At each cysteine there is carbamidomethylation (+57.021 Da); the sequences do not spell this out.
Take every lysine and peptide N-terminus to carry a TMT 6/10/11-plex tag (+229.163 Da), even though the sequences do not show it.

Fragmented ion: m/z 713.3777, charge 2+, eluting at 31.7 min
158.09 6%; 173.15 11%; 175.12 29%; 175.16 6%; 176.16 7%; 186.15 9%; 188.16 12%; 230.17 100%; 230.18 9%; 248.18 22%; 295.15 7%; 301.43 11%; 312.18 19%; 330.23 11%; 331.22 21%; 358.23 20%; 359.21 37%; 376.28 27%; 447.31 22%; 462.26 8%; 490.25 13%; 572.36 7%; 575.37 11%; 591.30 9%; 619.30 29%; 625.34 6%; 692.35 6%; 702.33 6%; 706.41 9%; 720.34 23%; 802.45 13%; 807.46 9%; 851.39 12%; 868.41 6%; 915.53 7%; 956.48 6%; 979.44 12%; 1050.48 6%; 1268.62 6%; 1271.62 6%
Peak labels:
m/z 230.17: tag ion
m/z 331.22: a1
m/z 359.21: b1
m/z 376.28: y1
m/z 447.31: y2
m/z 462.26: a2
m/z 490.25: b2
m/z 575.37: y3
m/z 591.30: a3
m/z 619.30: b3
m/z 692.35: a4
m/z 702.33: b4-H2O
m/z 706.41: y4
m/z 720.34: b4
m/z 807.46: y5
m/z 851.39: b5
m/z 979.44: b6
m/z 1050.48: b7
Peptide matches: {"EMETMQAK": "confident"}
Molecular formula: C54[13C]8H106N12[15N]2O19S2
Monoisotopic mass: 1424.7409 Da
Error: -0.0 ppm
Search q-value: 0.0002
Source protein: CAP-Gly domain-containing linker protein 1 (Clip1, Q922J3)
Taxon: Mus musculus
Order not fixed by the main ion series: none

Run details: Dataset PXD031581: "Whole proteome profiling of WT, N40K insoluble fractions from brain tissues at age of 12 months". Material from Mus musculus was analysed. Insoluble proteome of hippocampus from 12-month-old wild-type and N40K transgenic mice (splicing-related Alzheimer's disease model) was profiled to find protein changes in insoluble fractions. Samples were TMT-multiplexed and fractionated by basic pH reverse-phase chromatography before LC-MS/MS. Experimental condition: run type: fraction series; material: hippocampus; time: 12 months of age; extract: RIPA-insoluble fraction (8 M urea, 2% SDS); tmt mix: wild type and N40K transgenic; fraction: 33. The digestion used trypsin. Tandem mass spectra were obtained on Q Exactive HF by means of HCD fragmentation.